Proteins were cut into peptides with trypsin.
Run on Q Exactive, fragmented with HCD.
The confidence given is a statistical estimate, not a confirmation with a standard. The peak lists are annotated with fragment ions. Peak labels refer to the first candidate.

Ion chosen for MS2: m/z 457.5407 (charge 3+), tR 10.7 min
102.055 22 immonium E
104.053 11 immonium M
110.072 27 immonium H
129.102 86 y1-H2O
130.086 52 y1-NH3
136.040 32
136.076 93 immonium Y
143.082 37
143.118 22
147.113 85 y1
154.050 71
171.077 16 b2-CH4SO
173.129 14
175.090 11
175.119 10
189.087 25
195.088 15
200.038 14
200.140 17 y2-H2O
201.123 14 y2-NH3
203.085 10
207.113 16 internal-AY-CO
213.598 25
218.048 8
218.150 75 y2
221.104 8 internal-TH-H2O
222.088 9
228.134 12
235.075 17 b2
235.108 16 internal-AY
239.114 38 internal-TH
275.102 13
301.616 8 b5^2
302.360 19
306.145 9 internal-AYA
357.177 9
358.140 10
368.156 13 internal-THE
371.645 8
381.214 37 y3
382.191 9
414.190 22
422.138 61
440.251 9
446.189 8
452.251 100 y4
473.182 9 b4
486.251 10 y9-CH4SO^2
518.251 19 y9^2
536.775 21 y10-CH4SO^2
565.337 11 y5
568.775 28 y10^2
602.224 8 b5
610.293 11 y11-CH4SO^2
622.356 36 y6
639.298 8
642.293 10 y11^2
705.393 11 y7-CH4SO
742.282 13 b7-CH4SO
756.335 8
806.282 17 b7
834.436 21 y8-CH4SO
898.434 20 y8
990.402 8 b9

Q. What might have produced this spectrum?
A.
1. SM[Oxidation]THEM[Oxidation]GIAYAK (99%)

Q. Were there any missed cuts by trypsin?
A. The peptide contains none.

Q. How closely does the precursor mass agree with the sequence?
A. Referenced to the computed m/z of 457.5408, the error is -0.3 ppm.

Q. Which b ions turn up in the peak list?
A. b2, b4, b5, b7 and b9.